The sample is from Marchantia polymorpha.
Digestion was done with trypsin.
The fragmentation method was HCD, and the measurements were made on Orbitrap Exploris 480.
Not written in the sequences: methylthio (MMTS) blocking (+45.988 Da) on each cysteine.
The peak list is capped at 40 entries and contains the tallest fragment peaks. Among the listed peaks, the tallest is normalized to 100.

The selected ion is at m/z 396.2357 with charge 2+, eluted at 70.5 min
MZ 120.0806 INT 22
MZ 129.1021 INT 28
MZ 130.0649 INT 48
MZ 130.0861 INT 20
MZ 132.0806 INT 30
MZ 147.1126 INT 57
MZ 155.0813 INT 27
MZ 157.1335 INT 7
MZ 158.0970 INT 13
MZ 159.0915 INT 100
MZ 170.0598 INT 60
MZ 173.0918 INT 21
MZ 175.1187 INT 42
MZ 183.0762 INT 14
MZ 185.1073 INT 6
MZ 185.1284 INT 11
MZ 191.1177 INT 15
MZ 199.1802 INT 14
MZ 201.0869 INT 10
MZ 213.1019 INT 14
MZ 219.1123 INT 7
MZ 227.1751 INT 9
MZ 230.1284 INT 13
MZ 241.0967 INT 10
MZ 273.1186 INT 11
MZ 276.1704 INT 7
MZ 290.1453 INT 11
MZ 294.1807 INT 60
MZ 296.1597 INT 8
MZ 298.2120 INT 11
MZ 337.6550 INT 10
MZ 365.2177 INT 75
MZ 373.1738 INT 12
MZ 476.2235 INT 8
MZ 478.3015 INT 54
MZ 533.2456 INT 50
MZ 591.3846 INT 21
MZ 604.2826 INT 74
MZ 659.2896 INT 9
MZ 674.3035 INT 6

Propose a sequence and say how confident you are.
EALLAFK [near certain, 99%]

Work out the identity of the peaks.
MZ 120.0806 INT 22 Imm-F
MZ 129.1021 INT 28 y1-H2O+
MZ 130.0649 INT 48 ?
MZ 130.0861 INT 20 y1-NH3+
MZ 132.0806 INT 30 ?
MZ 147.1126 INT 57 y1+
MZ 155.0813 INT 27 ?
MZ 157.1335 INT 7 ?
MZ 158.0970 INT 13 ?
MZ 159.0915 INT 100 ?
MZ 170.0598 INT 60 ?
MZ 173.0918 INT 21 a2+
MZ 175.1187 INT 42 ?
MZ 183.0762 INT 14 b2-H2O+
MZ 185.1073 INT 6 ?
MZ 185.1284 INT 11 ?
MZ 191.1177 INT 15 ?
MZ 199.1802 INT 14 ?
MZ 201.0869 INT 10 b2+
MZ 213.1019 INT 14 ?
MZ 219.1123 INT 7 ?
MZ 227.1751 INT 9 ?
MZ 230.1284 INT 13 ?
MZ 241.0967 INT 10 ?
MZ 273.1186 INT 11 ?
MZ 276.1704 INT 7 y2-H2O+
MZ 290.1453 INT 11 ?
MZ 294.1807 INT 60 y2+
MZ 296.1597 INT 8 b3-H2O+
MZ 298.2120 INT 11 int(ALL)
MZ 337.6550 INT 10 ?
MZ 365.2177 INT 75 y3+
MZ 373.1738 INT 12 ?
MZ 476.2235 INT 8 ?
MZ 478.3015 INT 54 y4+
MZ 533.2456 INT 50 ?
MZ 591.3846 INT 21 y5+
MZ 604.2826 INT 74 ?
MZ 659.2896 INT 9 ?
MZ 674.3035 INT 6 ?